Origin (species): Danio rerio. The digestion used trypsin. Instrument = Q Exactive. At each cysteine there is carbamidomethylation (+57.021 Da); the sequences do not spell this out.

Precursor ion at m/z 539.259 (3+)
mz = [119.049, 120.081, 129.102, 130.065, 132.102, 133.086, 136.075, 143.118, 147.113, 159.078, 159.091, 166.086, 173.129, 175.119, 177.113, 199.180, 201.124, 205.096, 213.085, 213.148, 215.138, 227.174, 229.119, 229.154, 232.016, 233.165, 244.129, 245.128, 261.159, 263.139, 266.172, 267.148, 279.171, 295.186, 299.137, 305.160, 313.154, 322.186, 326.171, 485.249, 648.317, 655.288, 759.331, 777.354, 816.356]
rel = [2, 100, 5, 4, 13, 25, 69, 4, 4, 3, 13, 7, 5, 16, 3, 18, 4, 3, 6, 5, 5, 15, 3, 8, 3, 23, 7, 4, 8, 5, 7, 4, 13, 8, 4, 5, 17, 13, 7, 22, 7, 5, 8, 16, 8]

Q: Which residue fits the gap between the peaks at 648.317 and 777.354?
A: Between the peaks lies a gap of 129.037, matching glutamate (E), for which the residue mass is 129.043.

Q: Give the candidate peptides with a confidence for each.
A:
* IPDLEEAAEYYFR (confident, 99%)

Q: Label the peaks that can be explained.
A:
120.081 → immonium F
136.075 → immonium Y
175.119 → y1
201.124 → internal-DL-CO
213.085 → internal-PD
229.119 → internal-DL
305.160 → y2-NH3
322.186 → y2
326.171 → b3
485.249 → y3
648.317 → y4
655.288 → internal-PDLEEA
777.354 → y5

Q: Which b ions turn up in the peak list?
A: b3.

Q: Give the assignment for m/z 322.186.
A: m/z: 322.186 | Ion: y2 | Description: the last 2 residues (FR), charge 1+